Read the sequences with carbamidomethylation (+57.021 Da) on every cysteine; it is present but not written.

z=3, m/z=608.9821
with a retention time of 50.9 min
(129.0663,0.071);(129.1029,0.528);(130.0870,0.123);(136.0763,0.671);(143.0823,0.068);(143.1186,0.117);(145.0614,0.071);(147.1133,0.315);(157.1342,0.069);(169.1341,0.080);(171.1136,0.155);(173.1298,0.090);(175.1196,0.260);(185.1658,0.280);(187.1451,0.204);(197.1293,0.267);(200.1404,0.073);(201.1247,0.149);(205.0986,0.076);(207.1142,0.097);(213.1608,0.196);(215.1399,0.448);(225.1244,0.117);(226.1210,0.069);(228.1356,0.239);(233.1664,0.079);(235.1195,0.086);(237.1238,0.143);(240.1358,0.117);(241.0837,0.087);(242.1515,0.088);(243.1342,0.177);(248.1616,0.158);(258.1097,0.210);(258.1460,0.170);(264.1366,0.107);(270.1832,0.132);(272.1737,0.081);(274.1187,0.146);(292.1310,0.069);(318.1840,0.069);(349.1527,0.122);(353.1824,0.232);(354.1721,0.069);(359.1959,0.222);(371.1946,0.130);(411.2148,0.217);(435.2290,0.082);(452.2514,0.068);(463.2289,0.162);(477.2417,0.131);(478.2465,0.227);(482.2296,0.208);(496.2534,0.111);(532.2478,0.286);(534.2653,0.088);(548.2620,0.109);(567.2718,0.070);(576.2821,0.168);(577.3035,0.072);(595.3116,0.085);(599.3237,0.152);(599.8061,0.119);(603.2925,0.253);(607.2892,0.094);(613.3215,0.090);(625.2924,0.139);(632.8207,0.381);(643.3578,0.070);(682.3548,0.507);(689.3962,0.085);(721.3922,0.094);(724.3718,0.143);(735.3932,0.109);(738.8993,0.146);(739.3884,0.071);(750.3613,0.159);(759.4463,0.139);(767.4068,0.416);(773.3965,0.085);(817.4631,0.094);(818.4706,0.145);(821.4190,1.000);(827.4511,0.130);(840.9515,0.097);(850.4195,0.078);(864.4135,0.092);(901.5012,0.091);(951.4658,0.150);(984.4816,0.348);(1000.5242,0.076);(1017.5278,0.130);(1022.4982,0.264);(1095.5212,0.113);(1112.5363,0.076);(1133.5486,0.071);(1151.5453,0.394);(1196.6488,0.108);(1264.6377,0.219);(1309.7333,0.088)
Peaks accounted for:
- 129.10: y1-H2O
- 682.35: y12^2
- 767.41: y14^2
- 1151.55: y10
- 632.82: y11^2
- 147.11: y1
- 1022.50: y9
- 359.20: y3-H2O
- 1264.64: y11
- 576.28: y10^2
- 248.16: y2
- 951.47: y8
- 274.12: b3-H2O
- 738.90: y13^2
- 270.18: GIV internal
- 130.09: y1-NH3
- 349.15: b4
- 735.39: y6
- 264.14: a3
- 840.95: y15^2
- 607.29: y5
- 850.42: y7
- 1133.55: y10-H2O
- 145.06: b2
- 567.27: y10-H2O^2
- 318.18: FGI internal
- 292.13: b3
Assignment: GSFGIVIEATDKETETK
Certainty: confident, 99%
Also possible: none in contention
Chemical formula: C79H129N19O30 | Monoisotopic mass: 1823.9153 Da | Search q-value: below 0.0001 | Protein match: Serine/threonine-protein kinase 33 (STK33, Q9BYT3) | Order taken from the database: G1-S2, E13-E15

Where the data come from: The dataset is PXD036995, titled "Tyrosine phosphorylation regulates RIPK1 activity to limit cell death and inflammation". This one is from Homo sapiens. Protease for the digest: trypsin. Fragmentation: HCD; instrument: Orbitrap Fusion.